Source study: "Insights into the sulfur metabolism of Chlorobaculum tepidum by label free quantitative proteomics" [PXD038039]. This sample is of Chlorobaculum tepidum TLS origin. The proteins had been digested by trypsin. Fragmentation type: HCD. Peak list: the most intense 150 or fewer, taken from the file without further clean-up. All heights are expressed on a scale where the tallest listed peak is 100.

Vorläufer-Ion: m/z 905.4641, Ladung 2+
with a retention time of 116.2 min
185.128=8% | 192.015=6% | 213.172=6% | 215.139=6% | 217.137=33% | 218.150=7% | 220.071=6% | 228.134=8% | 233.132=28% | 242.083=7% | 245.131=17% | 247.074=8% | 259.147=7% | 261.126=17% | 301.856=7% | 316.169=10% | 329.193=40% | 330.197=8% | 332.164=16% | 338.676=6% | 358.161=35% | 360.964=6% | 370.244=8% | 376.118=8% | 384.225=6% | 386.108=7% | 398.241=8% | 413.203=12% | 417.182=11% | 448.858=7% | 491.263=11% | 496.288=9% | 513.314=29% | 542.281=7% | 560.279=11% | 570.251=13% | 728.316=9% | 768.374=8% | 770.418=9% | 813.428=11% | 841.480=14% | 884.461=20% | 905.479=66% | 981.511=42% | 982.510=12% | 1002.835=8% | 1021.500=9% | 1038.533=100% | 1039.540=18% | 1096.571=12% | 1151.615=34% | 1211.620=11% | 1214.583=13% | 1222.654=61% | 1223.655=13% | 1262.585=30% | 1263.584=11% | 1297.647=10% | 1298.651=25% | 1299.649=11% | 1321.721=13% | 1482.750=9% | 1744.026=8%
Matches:
1. IEDMVALGPNGAEPLQR (confidence 99%)
PTMs: none | Formula: C77H128N22O26S | Mass error: +2.5 ppm | Bond coverage: 9 of 16 | Precursor neutral mass: 1808.914 Da | Residues whose order the peaks leave open: I1-D3, G11-E13, P14-R17
Peak annotations:
1038.533,y(10)
1222.654,y(12)
981.511,y(9)
358.161,b(3)
1151.615,y(11)
513.314,y(4)
884.461,y(8)
1039.540,y(10) 13C
1321.721,y(13)
1223.655,y(12) 13C
982.510,y(9) 13C
417.182,DMVA internal
491.263,y(9)²⁺
496.288,y(4)-NH3
770.418,y(7)
1021.500,y(10)-NH3
185.128,AL internal
376.118,EDM internal
247.074,DM internal
215.139,a(2)
Looks chimeric with: GIGVALSNGGVAAVTPDGPR/2 at m/z 904.49, with b(3) 228.134, y(3) 329.193, b(5) 398.241, y(12) 1096.571, y(14) 1297.647